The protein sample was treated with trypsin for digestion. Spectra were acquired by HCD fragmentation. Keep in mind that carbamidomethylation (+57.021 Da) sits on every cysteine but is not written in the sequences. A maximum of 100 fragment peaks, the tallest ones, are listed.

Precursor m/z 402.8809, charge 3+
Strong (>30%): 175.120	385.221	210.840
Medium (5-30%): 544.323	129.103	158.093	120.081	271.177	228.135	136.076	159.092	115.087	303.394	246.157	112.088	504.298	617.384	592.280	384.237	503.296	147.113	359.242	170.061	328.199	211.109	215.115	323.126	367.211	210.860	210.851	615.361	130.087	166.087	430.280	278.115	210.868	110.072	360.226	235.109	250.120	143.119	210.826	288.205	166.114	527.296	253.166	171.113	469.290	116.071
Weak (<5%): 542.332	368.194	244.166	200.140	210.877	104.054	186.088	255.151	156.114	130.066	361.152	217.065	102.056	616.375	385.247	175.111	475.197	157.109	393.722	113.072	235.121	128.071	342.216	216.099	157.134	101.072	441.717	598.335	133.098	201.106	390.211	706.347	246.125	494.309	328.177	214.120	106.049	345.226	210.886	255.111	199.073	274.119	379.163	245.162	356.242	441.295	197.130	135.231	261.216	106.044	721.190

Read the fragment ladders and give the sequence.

The neutral mass is 1205.621 Da for the 3+ precursor at m/z 402.8809.

The y series is read from the C-terminus and starts from water plus a proton (19.018):
y1 175.120: +156.102 = R
y2 246.157: +71.037 = A
y3 359.242: +113.085 = L/I
y4 430.280: +71.038 = A
y5 544.323: +114.043 = N
y6 615.361: +71.038 = A
Step from the final y ion to the whole peptide (MH+): 591.27 = a stretch that the mass alone does not identify

b ions, from the N-terminus, starting at a proton (1.007):
b2 278.115: +277.108 = maybe N + Y; order not shown
b3 379.163: +101.048 = T
b5 592.280: +213.117 = maybe G + R, or N + V; order not shown

Combined: [277.108]T[213.117]ANALAR. These steps give only the mass of each gap. L stands for leucine or isoleucine, which have the same mass.

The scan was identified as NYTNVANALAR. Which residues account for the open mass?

NY weighs 277.106, for the gap of 277.108.
NV weighs 213.111, for the gap of 213.117.
Peptide mass: 1205.615 Da (calculated).

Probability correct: 99%
Labelled peaks: immonium R-17 at 112.088 | immonium Y at 136.076 | y1-18 at 157.109 | y1-17 at 158.093 | y1 at 175.120 | y2 at 246.157 | a2 at 250.120 | b2 at 278.115 | y3-17 at 342.216 | y3 at 359.242 | b3-18 at 361.152 | b3 at 379.163 | y4 at 430.280 | b4-18 at 475.197 | y5-17 at 527.296 | y5 at 544.323 | b5 at 592.280 | y6-17 at 598.335 | y6 at 615.361